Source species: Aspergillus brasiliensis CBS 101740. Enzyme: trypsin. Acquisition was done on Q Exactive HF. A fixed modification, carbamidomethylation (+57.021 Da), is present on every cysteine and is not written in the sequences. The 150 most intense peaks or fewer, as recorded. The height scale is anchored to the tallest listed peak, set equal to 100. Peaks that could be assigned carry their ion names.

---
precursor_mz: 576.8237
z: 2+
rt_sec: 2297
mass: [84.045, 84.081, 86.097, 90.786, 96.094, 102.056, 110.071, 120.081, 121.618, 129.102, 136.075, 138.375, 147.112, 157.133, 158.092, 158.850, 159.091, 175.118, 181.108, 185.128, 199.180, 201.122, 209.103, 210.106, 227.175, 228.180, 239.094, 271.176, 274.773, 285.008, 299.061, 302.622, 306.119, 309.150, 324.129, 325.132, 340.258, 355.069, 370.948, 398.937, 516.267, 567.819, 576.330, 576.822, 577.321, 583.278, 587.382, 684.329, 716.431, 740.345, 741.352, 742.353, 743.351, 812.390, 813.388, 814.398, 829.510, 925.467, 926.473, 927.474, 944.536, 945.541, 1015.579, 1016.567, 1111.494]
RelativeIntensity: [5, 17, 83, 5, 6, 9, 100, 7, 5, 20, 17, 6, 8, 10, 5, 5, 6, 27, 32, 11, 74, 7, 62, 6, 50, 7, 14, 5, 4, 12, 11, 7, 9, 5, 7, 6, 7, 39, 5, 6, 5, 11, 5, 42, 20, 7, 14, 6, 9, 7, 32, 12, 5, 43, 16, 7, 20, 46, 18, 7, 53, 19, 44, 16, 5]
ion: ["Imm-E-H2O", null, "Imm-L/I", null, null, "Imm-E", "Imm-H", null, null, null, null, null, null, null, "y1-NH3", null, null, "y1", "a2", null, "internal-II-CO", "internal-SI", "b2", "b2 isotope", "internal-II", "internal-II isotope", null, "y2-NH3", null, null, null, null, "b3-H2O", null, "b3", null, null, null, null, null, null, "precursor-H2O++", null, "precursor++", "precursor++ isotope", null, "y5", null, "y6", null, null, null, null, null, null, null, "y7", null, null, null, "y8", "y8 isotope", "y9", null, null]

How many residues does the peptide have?
A total of 10 residues.

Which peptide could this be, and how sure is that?
HADLEVSIIR
Confidence: 0.99

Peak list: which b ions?
b2 and b3.

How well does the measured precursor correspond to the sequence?
Calculated m/z 576.8222 implies an error of +2.6 ppm.

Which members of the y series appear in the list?
y1, y5, y6, y7, y8 and y9.

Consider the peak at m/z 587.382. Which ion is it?
The peak at m/z 587.382 is assigned to y5, which represents the last 5 residues (VSIIR), charge 1+.